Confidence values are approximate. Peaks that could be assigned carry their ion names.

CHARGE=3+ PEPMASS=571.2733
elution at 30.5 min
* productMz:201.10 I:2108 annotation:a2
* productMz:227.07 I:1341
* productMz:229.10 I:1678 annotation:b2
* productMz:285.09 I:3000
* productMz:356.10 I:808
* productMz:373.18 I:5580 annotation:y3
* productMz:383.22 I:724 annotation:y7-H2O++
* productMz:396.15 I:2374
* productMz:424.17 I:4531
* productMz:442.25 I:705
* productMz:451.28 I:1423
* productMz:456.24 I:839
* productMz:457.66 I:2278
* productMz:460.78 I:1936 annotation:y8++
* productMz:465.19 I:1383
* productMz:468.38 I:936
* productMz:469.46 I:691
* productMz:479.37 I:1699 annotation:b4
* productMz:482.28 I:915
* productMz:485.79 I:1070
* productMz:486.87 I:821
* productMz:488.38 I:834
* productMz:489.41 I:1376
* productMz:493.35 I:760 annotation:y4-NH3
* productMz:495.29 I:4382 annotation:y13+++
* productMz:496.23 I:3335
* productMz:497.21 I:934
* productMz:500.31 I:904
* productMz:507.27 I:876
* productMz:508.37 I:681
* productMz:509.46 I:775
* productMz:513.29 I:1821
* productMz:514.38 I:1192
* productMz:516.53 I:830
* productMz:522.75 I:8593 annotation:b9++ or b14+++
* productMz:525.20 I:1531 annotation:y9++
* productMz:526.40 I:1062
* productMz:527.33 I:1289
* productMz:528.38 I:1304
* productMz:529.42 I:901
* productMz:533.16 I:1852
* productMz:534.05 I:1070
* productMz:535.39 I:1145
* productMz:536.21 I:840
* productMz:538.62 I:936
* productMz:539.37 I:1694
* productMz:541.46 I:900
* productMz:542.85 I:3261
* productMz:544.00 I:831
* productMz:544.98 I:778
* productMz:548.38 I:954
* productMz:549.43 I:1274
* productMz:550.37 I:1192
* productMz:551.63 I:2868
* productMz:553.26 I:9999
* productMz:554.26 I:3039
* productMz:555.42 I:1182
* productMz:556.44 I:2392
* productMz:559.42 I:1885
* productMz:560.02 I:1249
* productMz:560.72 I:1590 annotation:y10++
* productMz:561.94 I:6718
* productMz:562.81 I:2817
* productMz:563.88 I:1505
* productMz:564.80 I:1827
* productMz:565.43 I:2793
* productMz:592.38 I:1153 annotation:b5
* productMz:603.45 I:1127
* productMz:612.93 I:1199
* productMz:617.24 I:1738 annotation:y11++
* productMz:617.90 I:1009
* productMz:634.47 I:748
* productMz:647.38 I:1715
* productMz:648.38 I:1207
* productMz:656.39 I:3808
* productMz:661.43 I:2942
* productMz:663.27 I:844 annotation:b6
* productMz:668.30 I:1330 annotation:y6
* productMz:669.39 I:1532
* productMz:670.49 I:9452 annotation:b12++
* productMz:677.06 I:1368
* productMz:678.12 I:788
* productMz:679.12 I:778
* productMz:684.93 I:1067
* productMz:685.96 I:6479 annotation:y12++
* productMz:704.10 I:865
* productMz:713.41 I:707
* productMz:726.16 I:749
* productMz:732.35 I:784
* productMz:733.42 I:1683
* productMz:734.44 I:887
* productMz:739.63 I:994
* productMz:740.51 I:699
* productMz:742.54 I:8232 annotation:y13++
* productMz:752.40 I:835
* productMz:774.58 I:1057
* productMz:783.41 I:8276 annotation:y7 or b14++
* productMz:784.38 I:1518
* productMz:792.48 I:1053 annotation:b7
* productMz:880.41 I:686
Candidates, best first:
1. DILHLAEHDGTHPEQ (0.99)
Modified residues: none
Chemical formula: C73H110N22O26
Monoisotopic mass: 1710.7962 Da
Explained intensity: 35%
Bond coverage: 8 of 14
Measured neutral mass: 1710.798 Da
Cleavage: one end was not made by the enzyme
Stretches of unproven order: D1-I2, H8-D9, G10-H12, P13-Q15

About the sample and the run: Sample conditions: run type: standard; material: synthetic tryptic peptide pool. The peptide ions were fragmented by CID; the mass spectrometer was Orbitrap Fusion ETD. The fragment scans are low resolution (about ±0.5 m/z). These are synthetic peptides, not a digest.